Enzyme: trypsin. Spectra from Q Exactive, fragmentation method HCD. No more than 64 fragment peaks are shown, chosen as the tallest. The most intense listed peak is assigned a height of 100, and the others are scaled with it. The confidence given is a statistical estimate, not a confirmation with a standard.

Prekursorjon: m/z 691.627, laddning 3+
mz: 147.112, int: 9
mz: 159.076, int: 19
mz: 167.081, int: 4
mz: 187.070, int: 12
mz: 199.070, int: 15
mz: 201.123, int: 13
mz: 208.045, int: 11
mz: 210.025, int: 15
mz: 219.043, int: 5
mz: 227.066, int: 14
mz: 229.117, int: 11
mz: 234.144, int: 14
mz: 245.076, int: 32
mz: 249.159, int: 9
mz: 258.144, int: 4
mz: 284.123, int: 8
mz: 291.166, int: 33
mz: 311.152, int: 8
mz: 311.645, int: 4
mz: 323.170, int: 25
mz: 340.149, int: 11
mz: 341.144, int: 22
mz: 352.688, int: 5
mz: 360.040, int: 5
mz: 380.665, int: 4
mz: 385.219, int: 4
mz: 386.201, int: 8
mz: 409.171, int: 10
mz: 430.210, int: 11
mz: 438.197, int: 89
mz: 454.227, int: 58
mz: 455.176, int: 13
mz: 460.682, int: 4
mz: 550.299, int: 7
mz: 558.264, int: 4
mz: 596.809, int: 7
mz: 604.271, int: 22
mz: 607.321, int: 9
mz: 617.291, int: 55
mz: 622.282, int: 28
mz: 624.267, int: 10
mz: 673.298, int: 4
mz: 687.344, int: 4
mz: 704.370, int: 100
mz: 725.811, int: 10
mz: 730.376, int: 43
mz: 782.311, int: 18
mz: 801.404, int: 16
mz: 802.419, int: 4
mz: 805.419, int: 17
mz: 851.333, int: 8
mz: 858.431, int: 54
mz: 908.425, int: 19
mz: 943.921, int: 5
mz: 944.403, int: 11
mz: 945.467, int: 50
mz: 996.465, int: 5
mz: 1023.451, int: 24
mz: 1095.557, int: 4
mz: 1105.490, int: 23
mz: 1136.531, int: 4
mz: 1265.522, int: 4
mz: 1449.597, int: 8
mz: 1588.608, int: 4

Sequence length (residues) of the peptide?
A total of 19 residues.

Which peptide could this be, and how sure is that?
1. DAPPQDPSC[Carbamidomethyl]C[Carbamidomethyl]SGALYYGSK - 99%

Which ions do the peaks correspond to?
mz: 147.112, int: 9 y1
mz: 159.076, int: 19 a2
mz: 167.081, int: 4 ?
mz: 187.070, int: 12 b2
mz: 199.070, int: 15 ?
mz: 201.123, int: 13 ?
mz: 208.045, int: 11 ?
mz: 210.025, int: 15 ?
mz: 219.043, int: 5 ?
mz: 227.066, int: 14 ?
mz: 229.117, int: 11 ?
mz: 234.144, int: 14 y2
mz: 245.076, int: 32 ?
mz: 249.159, int: 9 ?
mz: 258.144, int: 4 ?
mz: 284.123, int: 8 b3
mz: 291.166, int: 33 y3
mz: 311.152, int: 8 ?
mz: 311.645, int: 4 ?
mz: 323.170, int: 25 internal PPQ
mz: 340.149, int: 11 ?
mz: 341.144, int: 22 internal PQD
mz: 352.688, int: 5 ?
mz: 360.040, int: 5 ?
mz: 380.665, int: 4 ?
mz: 385.219, int: 4 ?
mz: 386.201, int: 8 ?
mz: 409.171, int: 10 ?
mz: 430.210, int: 11 ?
mz: 438.197, int: 89 internal PPQD
mz: 454.227, int: 58 y4
mz: 455.176, int: 13 ?
mz: 460.682, int: 4 ?
mz: 550.299, int: 7 ?
mz: 558.264, int: 4 ?
mz: 596.809, int: 7 ?
mz: 604.271, int: 22 ?
mz: 607.321, int: 9 ?
mz: 617.291, int: 55 y5
mz: 622.282, int: 28 internal PPQDPS
mz: 624.267, int: 10 b6
mz: 673.298, int: 4 ?
mz: 687.344, int: 4 ?
mz: 704.370, int: 100 ?
mz: 725.811, int: 10 ?
mz: 730.376, int: 43 y6
mz: 782.311, int: 18 ?
mz: 801.404, int: 16 y7
mz: 802.419, int: 4 ?
mz: 805.419, int: 17 ?
mz: 851.333, int: 8 ?
mz: 858.431, int: 54 y8
mz: 908.425, int: 19 ?
mz: 943.921, int: 5 ?
mz: 944.403, int: 11 ?
mz: 945.467, int: 50 y9
mz: 996.465, int: 5 ?
mz: 1023.451, int: 24 ?
mz: 1095.557, int: 4 ?
mz: 1105.490, int: 23 y10
mz: 1136.531, int: 4 ?
mz: 1265.522, int: 4 y11
mz: 1449.597, int: 8 y13
mz: 1588.608, int: 4 ?

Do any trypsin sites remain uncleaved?
None present.

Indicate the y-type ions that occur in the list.
y1, y2, y3, y4, y5, y6, y7, y8, y9, y10, y11 and y13.